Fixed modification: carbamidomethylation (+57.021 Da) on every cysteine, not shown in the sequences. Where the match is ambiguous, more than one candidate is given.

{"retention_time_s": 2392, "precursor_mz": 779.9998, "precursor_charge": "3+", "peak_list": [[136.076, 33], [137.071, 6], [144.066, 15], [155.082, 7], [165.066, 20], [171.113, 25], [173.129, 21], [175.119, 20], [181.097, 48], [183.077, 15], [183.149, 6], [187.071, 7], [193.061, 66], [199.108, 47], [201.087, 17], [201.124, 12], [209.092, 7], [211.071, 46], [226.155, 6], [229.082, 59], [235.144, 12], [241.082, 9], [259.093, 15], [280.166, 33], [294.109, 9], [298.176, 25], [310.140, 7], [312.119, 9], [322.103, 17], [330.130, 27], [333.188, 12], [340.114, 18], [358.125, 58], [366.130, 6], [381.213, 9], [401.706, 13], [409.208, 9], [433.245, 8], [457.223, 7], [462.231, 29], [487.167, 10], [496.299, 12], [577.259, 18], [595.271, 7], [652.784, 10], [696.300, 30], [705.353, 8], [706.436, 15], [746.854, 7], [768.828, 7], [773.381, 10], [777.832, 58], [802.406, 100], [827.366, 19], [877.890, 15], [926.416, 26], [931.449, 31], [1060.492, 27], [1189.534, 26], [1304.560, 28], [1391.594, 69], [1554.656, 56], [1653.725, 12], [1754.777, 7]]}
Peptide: (+42.01)-EGEEPTVYSDEEEPKDESAR
Assignment confidence: 99%
Formula: C96H144N24O44
Source protein: Membrane-associated progesterone receptor component 1 (PGRMC1, O00264)
Organism: Homo sapiens
Order not shown by the fragments: E1-G2, S18-A19
Identified fragments:
| m/z | ion |
|---|---|
| 802.41 | y7 |
| 1391.59 | y12 |
| 229.08 | b2 |
| 358.13 | b3 |
| 777.83 | y13²⁺ |
| 1554.66 | y13 |
| 181.10 | int(PT-H2O) |
| 199.11 | int(PT) |
| 211.07 | b2-H2O |
| 280.17 | int(PTV-H2O) |
| 136.08 | imm. Y |
| 931.45 | y8 |
| 696.30 | y12²⁺ |
| 462.23 | y4 |
| 1304.56 | y11 |
| 330.13 | a3 |
| 1060.49 | y9 |
| 926.42 | y16²⁺ |
| 1189.53 | y10 |
| 171.11 | int(PT-CO) |
| 298.18 | int(PTV) |
| 173.13 | int(TV-CO) |
| 175.12 | y1 |
| 827.37 | y14²⁺ |
| 577.26 | y5 |
| 340.11 | b3-H2O |
| 201.09 | a2 |
| 259.09 | int(EE) |
| 877.89 | y15²⁺ |
| 144.07 | a1 |
| 401.71 | y7²⁺ |
| 1653.73 | y14 |
| 201.12 | int(TV) |
| 333.19 | y3 |
| 487.17 | b4 |
| 652.78 | y11²⁺ |
| 241.08 | int(EE-H2O) |
| 705.35 | y6 |
| 768.83 | y13-H2O²⁺ |
| 595.27 | y10²⁺ |
| 457.22 | y8-H2O²⁺ |
| 187.07 | int(GE) |
| 1754.78 | y15 |
| 226.16 | int(PK) |
| 366.13 | int(YSD) |

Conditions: Sample source (organism): Homo sapiens. Sample conditions: clinical group: histologically normal; time: fetal; material: ovary; extract: SDS-PAGE gel protein fractionation; method: gel fractionation, LTQ Orbitrap Velos; fraction: 21. Protease for the digest: trypsin. The technique used to fragment the peptides was HCD.